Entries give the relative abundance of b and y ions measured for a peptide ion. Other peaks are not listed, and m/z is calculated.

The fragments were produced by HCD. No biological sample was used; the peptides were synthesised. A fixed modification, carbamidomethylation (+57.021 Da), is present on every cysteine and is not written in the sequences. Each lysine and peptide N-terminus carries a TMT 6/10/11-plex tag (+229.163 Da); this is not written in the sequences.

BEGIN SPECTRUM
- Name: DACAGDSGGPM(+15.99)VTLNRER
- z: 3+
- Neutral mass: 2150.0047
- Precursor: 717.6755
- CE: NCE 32
m/z | intensidad | asignación
----- | ----- | -----
175.119 | 38 | y1
345.197 | 12 | b1
666.838 | 100 | y12++
819.350 | 75 | b6
1020.425 | 25 | b9
END SPECTRUM

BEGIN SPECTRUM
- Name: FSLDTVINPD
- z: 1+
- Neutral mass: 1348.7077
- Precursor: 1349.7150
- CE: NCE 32
m/z | intensidad | asignación
----- | ----- | -----
231.098 | 1 | y2
345.140 | 1 | y3
377.239 | 4 | b1
464.271 | 3 | b2
577.355 | 7 | b3
692.382 | 27 | b4
793.429 | 21 | b5
892.498 | 57 | b6
1005.582 | 72 | b7
1119.625 | 100 | b8
1216.677 | 4 | b9
END SPECTRUM

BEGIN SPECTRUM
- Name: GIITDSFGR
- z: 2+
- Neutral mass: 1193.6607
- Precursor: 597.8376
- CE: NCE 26
m/z | intensidad | asignación
----- | ----- | -----
175.119 | 8 | y1
232.140 | 2 | y2
287.192 | 3 | b1
400.276 | 9 | b2
466.241 | 100 | y4
513.360 | 8 | b3
614.407 | 3 | b4
682.315 | 6 | y6
729.434 | 97 | b5
795.400 | 9 | y7
816.466 | 10 | b6
908.484 | 3 | y8
963.535 | 8 | b7
1020.556 | 10 | b8
END SPECTRUM